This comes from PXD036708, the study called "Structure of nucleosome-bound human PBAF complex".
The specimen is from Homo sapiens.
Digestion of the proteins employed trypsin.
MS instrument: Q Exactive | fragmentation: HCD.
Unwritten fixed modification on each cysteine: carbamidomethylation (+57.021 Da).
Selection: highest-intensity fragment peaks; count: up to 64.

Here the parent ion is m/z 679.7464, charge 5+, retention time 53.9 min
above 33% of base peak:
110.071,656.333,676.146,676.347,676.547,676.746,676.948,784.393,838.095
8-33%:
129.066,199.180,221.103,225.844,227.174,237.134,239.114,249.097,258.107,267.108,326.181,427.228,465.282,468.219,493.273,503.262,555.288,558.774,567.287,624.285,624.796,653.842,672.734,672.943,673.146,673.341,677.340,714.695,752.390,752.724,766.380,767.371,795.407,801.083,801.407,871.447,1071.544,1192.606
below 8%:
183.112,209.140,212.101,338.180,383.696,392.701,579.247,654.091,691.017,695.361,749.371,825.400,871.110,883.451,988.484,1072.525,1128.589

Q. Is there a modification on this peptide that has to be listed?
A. No reportable modification.

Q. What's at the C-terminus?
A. It is alanine (A).

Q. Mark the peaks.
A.
110.071 immonium H
676.347 p-17^5
676.547 p-17^5 M+1
838.095 b(22)^3
656.333 y(6)
676.746 p-17^5 M+2
676.146 p-18^5
676.948 p-17^5 M+3
784.393 y(7)
795.407 b(21)^3
752.724 b(20)^3 M+1
199.180 a(2)
714.695 b(19)^3
558.774 b(10)^2
624.285 b(11)^2
767.371 y(7)-17
752.390 b(20)^3
239.114 int(TH)
493.273 b(4)
267.108 int(EH)
871.447 b(23)^3 M+1
1192.606 b(21)^2
326.181 y(3)
427.228 y(4)
227.174 b(2)
221.103 int(TH-18)
468.219 int(TQTH)
465.282 a(4)
653.842 y(12)-18^2
1071.544 b(19)^2
249.097 int(EH-18)
555.288 y(5)
237.134 int(HV)
258.107 int(EQ)
766.380 y(7)-18
883.451 y(8)
392.701 y(7)^2
383.696 y(7)-18^2
338.180 int(THV)
209.140 int(HV-28)
988.484 b(9)
871.110 b(23)^3
691.017 b(18)^3

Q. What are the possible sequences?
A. {"LIEHPSSSHQMLSEIRPQAIEQVQTQTHVA": "confident"}

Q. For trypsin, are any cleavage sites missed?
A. No missed cleavages.

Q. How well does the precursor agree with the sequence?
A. Calculation gives m/z 679.7493, hence an error of -4.2 ppm.

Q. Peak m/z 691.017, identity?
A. The ion b(18)^3 accounts for m/z 691.017: the first 18 residues (LIEHPSSSHQMLSEIRPQ), charge 3+.

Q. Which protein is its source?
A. AT-rich interactive domain-containing protein 2 (ARID2, Q68CP9), residues 467 to 496.